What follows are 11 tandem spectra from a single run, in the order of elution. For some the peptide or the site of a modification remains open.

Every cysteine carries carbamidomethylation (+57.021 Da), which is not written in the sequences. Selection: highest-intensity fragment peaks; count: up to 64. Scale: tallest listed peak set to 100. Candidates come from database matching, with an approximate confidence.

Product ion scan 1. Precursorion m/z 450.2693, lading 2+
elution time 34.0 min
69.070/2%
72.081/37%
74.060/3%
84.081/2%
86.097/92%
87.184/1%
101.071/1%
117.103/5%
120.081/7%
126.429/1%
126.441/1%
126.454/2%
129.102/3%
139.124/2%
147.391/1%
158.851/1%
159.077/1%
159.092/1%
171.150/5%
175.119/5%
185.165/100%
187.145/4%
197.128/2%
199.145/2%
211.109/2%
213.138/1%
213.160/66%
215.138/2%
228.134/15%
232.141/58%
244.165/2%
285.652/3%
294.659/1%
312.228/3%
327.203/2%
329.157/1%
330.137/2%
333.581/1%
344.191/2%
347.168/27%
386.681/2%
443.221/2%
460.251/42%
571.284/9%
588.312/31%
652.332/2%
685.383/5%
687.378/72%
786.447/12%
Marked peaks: {"175.119": "y1 +R", "588.312": "y5", "294.659": "y5++", "687.378": "y6 +V", "344.191": "y6++", "786.447": "y7 +V", "213.160": "b2 +LV", "312.228": "b3 +V", "571.284": "y5-NH3", "285.652": "y5-H2O++", "185.165": "a2", "171.150": "internal VV-CO", "199.145": "internal VV", "72.081": "Imm-V", "86.097": "Imm-L/I", "101.071": "Imm-Q"}
Best candidate: LVVDIGQR
Estimated confidence: 30%
Alternatives: anything else 70%

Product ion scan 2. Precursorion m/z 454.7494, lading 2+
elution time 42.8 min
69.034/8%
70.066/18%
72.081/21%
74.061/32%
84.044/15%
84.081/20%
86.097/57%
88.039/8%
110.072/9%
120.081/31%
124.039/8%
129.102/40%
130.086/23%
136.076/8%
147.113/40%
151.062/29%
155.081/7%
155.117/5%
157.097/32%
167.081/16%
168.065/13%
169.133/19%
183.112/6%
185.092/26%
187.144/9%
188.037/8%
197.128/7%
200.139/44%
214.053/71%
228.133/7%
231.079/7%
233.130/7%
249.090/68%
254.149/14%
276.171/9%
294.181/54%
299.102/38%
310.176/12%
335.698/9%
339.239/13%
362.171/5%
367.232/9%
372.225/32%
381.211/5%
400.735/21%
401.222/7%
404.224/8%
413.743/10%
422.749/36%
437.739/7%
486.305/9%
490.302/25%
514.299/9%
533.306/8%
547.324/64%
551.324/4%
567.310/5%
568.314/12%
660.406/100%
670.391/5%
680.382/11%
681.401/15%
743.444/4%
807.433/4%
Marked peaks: no assignments
Best candidate: no peptide assigned

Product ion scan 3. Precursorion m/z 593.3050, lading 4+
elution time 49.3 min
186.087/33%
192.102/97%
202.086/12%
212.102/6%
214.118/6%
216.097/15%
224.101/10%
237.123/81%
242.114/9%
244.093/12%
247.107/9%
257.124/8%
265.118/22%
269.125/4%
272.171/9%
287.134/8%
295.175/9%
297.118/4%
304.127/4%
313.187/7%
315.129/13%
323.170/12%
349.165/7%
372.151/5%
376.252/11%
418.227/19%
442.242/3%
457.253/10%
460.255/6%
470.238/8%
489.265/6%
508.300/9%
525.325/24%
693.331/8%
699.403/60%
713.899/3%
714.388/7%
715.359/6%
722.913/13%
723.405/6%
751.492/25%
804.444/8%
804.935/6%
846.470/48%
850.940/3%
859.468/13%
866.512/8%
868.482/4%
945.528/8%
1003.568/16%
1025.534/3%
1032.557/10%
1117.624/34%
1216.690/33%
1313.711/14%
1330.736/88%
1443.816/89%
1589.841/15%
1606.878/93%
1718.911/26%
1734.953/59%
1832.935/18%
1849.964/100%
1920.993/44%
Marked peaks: no assignments
Best candidate: not identified

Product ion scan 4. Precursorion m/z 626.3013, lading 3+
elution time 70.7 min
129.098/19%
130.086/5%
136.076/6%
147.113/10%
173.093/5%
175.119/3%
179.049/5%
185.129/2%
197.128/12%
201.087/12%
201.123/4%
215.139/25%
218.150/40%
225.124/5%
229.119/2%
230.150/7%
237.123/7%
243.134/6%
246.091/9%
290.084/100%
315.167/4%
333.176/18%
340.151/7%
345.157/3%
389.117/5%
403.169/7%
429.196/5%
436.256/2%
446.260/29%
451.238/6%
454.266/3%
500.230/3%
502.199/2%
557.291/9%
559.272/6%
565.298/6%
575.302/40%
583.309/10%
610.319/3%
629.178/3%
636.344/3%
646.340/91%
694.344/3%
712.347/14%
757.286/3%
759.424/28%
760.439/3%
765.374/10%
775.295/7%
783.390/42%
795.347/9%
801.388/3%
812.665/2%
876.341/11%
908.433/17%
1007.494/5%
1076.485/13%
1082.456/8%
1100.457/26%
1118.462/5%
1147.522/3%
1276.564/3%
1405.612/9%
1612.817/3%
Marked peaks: no assignments
Best candidate: unknown

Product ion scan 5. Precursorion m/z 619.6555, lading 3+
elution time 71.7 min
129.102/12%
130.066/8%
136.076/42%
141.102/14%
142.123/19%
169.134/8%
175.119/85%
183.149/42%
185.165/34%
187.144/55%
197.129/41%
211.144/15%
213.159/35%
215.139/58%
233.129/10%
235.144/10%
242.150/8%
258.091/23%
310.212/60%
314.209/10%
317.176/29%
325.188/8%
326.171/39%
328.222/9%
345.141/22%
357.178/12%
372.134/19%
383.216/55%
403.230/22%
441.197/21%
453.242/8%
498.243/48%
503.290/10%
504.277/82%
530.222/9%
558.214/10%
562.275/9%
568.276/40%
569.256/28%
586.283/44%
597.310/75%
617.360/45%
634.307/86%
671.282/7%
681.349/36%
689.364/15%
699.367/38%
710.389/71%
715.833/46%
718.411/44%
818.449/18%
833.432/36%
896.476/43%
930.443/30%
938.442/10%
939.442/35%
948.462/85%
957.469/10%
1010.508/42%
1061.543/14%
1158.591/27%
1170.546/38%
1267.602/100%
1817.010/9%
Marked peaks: {"175.119": "y1 +R", "383.216": "y3 +AH", "498.243": "y4 +D", "597.310": "y5 +V", "710.389": "y6 +L", "896.476": "y7 +W", "1010.508": "y8 +N", "1170.546": "y9 +C", "1267.602": "y10 +P", "634.307": "y10++", "715.833": "y11++ +Y", "215.139": "b2 +LT", "328.222": "b3 +L", "197.129": "b2-H2O", "310.212": "b3-H2O", "187.144": "a2", "185.165": "internal LV-CO", "213.159": "internal LV", "258.091": "internal PC", "314.209": "internal TLV", "372.134": "internal PCN", "558.214": "internal PCNW", "136.076": "Imm-Y"}
Best candidate: LTLVYPCNWLVDAHR
Estimated confidence: 99%
Alternatives: none found
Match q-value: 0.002
Further peaks fit a co-eluting peptide: QLTQDLPIDDTLTLDR, 3+, precursor 619.66. Ions: b2 242.150, y3 403.230, y4 504.277, b5 586.283, y5 617.360, b6 699.367, y6 718.411, y7 833.432, y8 948.462, y9 1061.543

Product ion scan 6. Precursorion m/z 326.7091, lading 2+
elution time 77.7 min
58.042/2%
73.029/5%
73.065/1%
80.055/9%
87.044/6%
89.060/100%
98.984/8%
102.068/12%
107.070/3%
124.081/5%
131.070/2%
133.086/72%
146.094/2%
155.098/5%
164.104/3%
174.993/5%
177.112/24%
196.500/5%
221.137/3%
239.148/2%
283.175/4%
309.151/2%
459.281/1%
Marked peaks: no assignments
Best candidate: no confident match

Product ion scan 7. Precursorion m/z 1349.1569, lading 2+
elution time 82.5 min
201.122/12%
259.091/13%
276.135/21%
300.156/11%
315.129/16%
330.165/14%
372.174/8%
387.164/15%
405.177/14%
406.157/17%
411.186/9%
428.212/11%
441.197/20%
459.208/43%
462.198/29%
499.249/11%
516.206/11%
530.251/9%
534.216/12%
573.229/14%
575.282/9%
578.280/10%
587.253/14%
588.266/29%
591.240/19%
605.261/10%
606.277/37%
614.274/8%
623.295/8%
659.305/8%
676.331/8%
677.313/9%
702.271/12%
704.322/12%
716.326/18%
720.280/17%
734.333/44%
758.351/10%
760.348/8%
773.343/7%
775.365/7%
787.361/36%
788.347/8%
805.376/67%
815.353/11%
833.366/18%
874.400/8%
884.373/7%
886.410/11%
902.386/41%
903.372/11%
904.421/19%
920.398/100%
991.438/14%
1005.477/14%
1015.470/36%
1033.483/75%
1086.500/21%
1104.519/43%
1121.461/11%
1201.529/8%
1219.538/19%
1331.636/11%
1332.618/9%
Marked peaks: no assignments
Best candidate: unidentified

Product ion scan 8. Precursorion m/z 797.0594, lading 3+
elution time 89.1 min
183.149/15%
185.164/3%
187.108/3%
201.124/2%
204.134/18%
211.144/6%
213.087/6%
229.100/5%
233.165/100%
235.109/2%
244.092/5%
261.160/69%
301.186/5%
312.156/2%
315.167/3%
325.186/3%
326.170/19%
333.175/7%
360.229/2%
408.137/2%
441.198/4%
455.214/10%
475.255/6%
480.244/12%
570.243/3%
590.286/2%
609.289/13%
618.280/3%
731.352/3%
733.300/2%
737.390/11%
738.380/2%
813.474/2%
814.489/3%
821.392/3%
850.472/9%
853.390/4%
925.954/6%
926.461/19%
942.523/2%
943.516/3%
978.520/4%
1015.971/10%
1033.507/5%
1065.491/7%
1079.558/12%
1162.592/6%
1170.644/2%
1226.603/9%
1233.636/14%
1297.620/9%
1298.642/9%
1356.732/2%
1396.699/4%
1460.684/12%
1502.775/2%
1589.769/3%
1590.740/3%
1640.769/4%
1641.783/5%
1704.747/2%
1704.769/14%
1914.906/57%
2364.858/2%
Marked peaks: no assignments
Best candidate: no reliable match

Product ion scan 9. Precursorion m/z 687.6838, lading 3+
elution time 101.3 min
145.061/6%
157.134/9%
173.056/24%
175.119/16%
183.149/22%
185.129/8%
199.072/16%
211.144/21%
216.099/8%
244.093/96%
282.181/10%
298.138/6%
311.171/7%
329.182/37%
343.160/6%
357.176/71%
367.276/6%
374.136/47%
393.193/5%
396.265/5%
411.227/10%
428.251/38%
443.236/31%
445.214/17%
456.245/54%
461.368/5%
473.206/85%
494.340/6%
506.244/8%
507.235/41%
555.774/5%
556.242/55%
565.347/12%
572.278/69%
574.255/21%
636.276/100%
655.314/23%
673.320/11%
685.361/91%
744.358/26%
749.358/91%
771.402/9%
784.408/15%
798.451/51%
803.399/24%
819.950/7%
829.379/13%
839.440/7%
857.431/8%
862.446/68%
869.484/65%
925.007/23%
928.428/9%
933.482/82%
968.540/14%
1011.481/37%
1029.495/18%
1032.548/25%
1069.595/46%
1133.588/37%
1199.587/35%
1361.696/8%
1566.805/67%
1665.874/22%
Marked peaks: no assignments
Best candidate: unknown

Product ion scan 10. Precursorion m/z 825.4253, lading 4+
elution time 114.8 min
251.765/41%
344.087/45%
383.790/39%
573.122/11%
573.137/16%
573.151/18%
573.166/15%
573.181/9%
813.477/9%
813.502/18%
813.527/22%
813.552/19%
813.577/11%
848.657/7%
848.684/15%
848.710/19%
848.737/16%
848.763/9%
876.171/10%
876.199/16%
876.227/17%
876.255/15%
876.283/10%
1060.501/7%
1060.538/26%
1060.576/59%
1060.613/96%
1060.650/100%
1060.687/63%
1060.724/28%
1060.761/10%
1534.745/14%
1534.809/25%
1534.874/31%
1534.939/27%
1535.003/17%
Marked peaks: no assignments
Best candidate: not identified

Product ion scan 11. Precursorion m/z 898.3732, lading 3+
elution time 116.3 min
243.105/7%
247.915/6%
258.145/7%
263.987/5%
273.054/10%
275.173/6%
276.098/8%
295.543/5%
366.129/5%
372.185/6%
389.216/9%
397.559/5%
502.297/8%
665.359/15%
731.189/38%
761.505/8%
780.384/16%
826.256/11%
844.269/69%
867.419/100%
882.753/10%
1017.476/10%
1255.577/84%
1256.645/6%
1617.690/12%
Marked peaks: no assignments
Best candidate: no reliable match

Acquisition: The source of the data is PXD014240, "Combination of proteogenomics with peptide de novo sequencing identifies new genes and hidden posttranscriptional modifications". The sample originates from Sordaria macrospora. The sample: strain: R19027 (wild type); genotype: wild type; genome: PRJNA391581; material: mycelium; time: 7 days; medium: BMM liquid medium; method: trypsin digestion, pH 8. Protease used: trypsin.